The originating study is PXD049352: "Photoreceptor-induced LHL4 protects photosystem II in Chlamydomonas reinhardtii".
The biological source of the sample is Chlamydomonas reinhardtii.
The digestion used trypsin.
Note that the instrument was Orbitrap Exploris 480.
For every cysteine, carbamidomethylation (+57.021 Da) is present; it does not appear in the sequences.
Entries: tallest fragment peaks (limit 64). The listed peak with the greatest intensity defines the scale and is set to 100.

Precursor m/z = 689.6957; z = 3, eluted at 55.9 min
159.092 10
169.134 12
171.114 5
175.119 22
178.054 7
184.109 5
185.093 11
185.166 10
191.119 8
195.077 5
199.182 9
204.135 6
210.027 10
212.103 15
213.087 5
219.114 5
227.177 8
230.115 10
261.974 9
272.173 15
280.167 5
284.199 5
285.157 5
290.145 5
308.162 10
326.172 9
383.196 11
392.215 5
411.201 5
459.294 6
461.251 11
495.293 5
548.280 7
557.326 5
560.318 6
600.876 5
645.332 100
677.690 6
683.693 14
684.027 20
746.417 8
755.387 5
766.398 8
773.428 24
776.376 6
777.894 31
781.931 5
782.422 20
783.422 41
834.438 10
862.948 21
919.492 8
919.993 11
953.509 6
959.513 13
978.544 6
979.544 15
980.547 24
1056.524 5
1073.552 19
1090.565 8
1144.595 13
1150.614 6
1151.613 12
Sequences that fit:
* QTLGLKGNE[Dehydrated]ANWKPTSNAR - 80%
Precursor neutral mass: 2066.065 Da
Fragment annotation: 175.119 y1; 548.280 y5; 645.332 y6; 773.428 y7; 959.513 y8; 1073.552 y9; 1144.595 y10; 777.894 y14++; 834.438 y15++; 862.948 y16++; 919.492 y17++; 230.115 b2; 1056.524 y9-NH3; 212.103 b2-H2O; 213.087 b2-NH3; 326.172 b3-NH3; 383.196 b4-NH3; 495.293 b5-H2O; 1090.565 b11-H2O; 683.693 prec-H2O+++; 684.027 prec-NH3+++; 171.114 int. LG; 284.199 int. LGL; 411.201 int. KGNE[Dehydrated]; 159.092 immonium W; 919.993 y17++ isotope